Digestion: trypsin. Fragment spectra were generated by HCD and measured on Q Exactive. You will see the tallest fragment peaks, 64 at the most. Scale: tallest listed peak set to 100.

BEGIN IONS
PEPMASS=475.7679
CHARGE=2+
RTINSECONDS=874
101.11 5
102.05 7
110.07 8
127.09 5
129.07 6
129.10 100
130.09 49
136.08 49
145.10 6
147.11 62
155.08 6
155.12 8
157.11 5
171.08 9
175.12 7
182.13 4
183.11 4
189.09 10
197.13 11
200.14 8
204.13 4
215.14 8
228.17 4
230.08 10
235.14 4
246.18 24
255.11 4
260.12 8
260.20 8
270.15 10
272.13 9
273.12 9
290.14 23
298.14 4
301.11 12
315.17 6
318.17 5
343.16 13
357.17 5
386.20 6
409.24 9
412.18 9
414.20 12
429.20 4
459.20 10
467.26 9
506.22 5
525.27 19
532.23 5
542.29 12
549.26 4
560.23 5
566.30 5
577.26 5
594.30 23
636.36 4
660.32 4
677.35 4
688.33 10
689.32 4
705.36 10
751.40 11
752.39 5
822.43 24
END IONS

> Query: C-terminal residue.
Lysine (K).

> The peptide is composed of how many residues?
Peptide length = 8 residues.

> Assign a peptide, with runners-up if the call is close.
- KADNLYVK, 99%

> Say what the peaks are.
101.11 = a1; 129.10 = y1-H2O; 130.09 = y1-NH3; 136.08 = immonium Y; 147.11 = y1; 182.13 = b2-H2O; 183.11 = b2-NH3; 200.14 = b2; 228.17 = y2-H2O; 230.08 = internal DN; 246.18 = y2; 298.14 = b3-NH3; 301.11 = internal ADN; 315.17 = b3; 343.16 = internal DNL; 409.24 = y3; 412.18 = b4-NH3; 414.20 = internal ADNL; 429.20 = b4; 467.26 = parent-NH3++; 525.27 = b5-NH3; 542.29 = b5; 636.36 = y5; 688.33 = b6-NH3; 705.36 = b6; 751.40 = y6; 822.43 = y7

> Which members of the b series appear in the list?
b2, b3, b4, b5 and b6.

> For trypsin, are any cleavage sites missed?
The chain stayed uncut after K1, which makes 1.